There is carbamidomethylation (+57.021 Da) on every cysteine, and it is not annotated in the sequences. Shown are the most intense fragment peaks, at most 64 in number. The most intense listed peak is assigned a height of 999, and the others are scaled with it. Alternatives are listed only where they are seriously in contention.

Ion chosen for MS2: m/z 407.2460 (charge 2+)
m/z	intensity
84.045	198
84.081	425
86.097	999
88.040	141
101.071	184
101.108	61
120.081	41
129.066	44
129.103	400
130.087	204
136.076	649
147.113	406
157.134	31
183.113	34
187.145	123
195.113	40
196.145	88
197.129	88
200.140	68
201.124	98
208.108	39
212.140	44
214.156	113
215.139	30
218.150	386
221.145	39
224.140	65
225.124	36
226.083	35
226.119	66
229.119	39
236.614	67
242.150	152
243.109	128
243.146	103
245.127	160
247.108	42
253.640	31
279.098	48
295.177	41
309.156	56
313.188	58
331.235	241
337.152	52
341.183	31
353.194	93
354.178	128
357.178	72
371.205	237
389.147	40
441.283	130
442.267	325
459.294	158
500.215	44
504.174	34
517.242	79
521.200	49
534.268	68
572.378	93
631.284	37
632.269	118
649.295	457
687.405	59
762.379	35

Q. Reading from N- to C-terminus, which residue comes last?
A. It is lysine (K).

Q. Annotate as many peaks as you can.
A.
ion	m/z
imm Q-NH3	84.045
imm K-NH3	84.081
imm L/I	86.097
imm Q	101.071
imm K	101.108
y1-H2O	129.103
y1-NH3	130.087
y1	147.113
y2-H2O	200.140
y2-NH3	201.124
y2	218.150
internal QLA	313.188
y3	331.235
y4-H2O	441.283
y4-NH3	442.267
y4	459.294

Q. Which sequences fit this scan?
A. (+42.01)-VNVQLAK
Confidence: secure